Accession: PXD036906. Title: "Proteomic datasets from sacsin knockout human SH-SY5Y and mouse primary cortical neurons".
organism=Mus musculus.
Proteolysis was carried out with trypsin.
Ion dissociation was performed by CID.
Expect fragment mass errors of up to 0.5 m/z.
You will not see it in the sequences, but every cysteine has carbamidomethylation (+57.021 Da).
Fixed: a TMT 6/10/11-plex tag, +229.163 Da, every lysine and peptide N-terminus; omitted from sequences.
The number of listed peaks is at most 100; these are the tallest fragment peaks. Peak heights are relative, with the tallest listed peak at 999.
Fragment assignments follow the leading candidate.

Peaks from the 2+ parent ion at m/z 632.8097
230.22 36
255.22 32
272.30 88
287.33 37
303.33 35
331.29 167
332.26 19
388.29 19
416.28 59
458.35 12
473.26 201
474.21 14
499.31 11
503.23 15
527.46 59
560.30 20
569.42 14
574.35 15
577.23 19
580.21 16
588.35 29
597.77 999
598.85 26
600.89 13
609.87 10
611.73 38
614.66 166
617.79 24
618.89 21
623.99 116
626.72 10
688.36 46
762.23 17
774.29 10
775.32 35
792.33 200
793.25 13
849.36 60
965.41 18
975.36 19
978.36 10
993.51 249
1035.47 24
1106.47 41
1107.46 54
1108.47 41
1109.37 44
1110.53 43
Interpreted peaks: 272.30 -> y2 +PR, 849.36 -> y7, 287.33 -> b1 +G, 416.28 -> b2 +E, 775.32 -> b6, 993.51 -> b7 +W(diox), 255.22 -> y2-NH3, 473.26 -> y3-NH3, 623.99 -> parent-H2O 2+, 474.21 -> y3-NH3 iso1
Proposed peptides:
1) GESGQSW(diox)PR, very likely, 90%
Elemental formula: C50[13C]4H82N15[15N]O19
Theoretical neutral mass: 1263.6047 Da
Cleavages seen: 4 of 8
Order not shown by the fragments: S3-S6, P8-R9